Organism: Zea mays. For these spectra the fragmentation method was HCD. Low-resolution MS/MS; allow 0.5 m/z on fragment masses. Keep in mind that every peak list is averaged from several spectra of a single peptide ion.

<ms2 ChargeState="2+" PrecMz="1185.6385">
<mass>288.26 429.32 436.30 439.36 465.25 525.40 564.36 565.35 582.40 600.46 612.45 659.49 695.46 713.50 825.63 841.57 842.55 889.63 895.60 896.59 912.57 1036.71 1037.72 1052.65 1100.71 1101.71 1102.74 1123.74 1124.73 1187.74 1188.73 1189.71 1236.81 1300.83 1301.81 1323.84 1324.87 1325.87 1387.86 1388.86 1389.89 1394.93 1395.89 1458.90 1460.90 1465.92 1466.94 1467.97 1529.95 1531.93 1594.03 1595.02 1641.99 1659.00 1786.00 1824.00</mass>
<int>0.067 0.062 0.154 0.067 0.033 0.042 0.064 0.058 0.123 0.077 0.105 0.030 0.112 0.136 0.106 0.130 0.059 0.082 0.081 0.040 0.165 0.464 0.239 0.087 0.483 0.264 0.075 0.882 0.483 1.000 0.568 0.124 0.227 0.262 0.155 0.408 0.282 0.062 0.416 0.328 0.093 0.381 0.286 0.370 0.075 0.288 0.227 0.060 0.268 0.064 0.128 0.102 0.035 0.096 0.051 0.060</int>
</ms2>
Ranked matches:
#1 IEQLTQQAASISPDVIQM(ox)LLR: good, 90%
Mods: oxidation on M18
Calculated monoisotopic mass: 2369.2624 Da
Order taken from the database: I1-T5, P13-L19, L20-R21
Assigned peaks: 1187.74 [y10], 1188.73 [y10 isotope], 1100.71 [y9], 1387.86 [y12], 1458.90 [y13], 1388.86 [y12 isotope], 1465.92 [b14-NH3], 1529.95 [y14], 1101.71 [y9 isotope], 1300.83 [y11], 1466.94 [b14-NH3 isotope], 912.57 [b8], 1301.81 [y11 isotope], 713.50 [b6], 841.57 [b7], 695.46 [b6-H2O], 1052.65 [b10-H2O], 895.60 [b8-NH3], 288.26 [y2], 842.55 [b7 isotope], 1786.00 [y16], 896.59 [b8-NH3 isotope], 659.49 [y5-NH3]